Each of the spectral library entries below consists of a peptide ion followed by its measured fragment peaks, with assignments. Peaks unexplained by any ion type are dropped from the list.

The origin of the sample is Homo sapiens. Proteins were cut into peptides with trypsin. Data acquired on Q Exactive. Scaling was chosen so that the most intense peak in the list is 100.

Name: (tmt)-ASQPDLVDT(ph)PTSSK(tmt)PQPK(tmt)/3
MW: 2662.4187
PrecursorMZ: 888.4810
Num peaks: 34
213.09 13 PD internal
216.10 3 SQ internal
226.12 3 QP internal
230.17 100 cleaved tag
273.21 15 a(1)
301.21 24 b(1)
326.17 10 PDL internal
360.24 6 a(2)
370.23 5 b(2)-H2O
376.27 10 y(1)
388.24 25 b(2)
473.33 82 y(2)
488.30 24 a(3)
498.29 7 b(3)-H2O
516.30 52 b(3)
528.35 5 y(5)²⁺
571.87 4 y(6)²⁺
583.38 4 y(3)-H2O
615.38 7 y(7)²⁺
698.44 46 y(4)
714.43 27 y(9)²⁺
728.38 51 b(5)
730.43 8 PTSSK(tmt) internal
755.95 5 y(10)-H3PO4²⁺
756.45 8 y(10)-H3PO4²⁺ iso1
813.46 7 y(11)-H3PO4²⁺
841.46 19 b(6)
855.82 5 precursor-H3PO4³⁺
856.15 9 precursor-H3PO4³⁺ iso1
940.53 10 b(7)
1055.56 12 b(8)
1138.59 13 y(16)²⁺
1427.86 3 y(9)
1428.86 3 y(9) iso1
Confidence in the match: 99%